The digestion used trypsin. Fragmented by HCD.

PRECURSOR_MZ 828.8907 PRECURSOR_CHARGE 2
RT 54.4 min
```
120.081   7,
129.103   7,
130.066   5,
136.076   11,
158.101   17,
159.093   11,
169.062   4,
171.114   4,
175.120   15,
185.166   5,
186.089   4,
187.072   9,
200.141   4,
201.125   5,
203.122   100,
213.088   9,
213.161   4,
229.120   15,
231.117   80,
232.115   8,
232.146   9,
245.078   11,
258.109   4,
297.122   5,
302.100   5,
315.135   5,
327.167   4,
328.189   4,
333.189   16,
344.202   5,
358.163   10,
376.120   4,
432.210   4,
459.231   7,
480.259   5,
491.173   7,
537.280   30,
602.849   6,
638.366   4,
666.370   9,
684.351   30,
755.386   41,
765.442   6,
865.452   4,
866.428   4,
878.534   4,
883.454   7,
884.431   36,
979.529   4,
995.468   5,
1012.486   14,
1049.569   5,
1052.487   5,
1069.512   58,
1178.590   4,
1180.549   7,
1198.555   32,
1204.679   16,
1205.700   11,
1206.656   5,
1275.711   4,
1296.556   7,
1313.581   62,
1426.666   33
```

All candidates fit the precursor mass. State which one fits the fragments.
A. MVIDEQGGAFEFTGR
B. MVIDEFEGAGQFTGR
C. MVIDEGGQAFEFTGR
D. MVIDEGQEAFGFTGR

D (MVIDEGQEAFGFTGR). Ion types: b and y; matched: 11 for A, 10 for B, 11 for C and 15 for D.

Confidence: 0.99
Matched peaks: imm F (120.08) | y1+ (175.12) | internal VI-CO (185.17) | internal GQ (186.09) | internal ID-CO (201.13) | a2+ (203.12) | internal VI (213.16) | internal ID (229.12) | b2+ (231.12) | internal DE (245.08) | internal DEG (302.10) | internal VID (328.19) | y3+ (333.19) | b3+ (344.20) | internal IDE (358.16) | b4+ (459.23) | y4+ (480.26) | y5+ (537.28) | y6+ (684.35) | y7+ (755.39) | y8-H2O+ (866.43) | y8+ (884.43) | y9-NH3+ (995.47) | y9+ (1012.49) | y10-NH3+ (1052.49) | y10+ (1069.51) | y11-H2O+ (1180.55) | y11+ (1198.56) | y12-NH3+ (1296.56) | y12+ (1313.58) | y13+ (1426.67)
Apparently also in the isolation window: EGAPTAVSHGLWLNIPDYDAPTQLVKPHER, 4+, precursor 828.68. Ions: b2+ (187.07) | b3+ (258.11) | y5+ (666.37) | y6+ (765.44) | y10+ (1204.68)